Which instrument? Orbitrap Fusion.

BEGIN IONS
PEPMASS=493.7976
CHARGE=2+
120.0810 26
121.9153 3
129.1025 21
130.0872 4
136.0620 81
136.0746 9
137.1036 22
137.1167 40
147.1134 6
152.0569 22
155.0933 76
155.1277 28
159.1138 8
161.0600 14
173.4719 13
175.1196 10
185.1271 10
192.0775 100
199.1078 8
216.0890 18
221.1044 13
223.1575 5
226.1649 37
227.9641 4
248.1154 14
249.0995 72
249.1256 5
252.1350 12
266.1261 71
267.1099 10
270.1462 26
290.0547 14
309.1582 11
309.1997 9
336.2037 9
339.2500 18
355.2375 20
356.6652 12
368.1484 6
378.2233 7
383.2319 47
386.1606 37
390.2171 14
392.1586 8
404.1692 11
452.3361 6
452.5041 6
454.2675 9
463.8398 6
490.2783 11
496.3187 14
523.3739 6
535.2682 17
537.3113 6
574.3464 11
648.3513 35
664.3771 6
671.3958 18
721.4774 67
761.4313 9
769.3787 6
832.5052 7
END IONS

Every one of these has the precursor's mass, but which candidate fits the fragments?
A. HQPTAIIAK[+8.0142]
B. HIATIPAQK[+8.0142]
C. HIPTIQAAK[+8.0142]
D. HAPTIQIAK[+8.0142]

Candidate A, HQPTAIIAK[+8.0142]. The b and y ions that match come to 10 for A, 1 for B, 3 for C and 5 for D.

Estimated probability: 0.99
Fragment annotation: 137.1167 is y1-H2O+; 155.1277 is y1+; 226.1649 is y2+; 248.1154 is b2-H2O+; 249.0995 is b2-NH3+; 252.1350 is int PTA-H2O; 266.1261 is b2+; 270.1462 is int PTA; 339.2500 is y3+; 383.2319 is int PTAI; 452.3361 is y4+; 496.3187 is int PTAII; 523.3739 is y5+; 535.2682 is b5+; 648.3513 is b6+; 721.4774 is y7+; 761.4313 is b7+; 832.5052 is y8-NH3+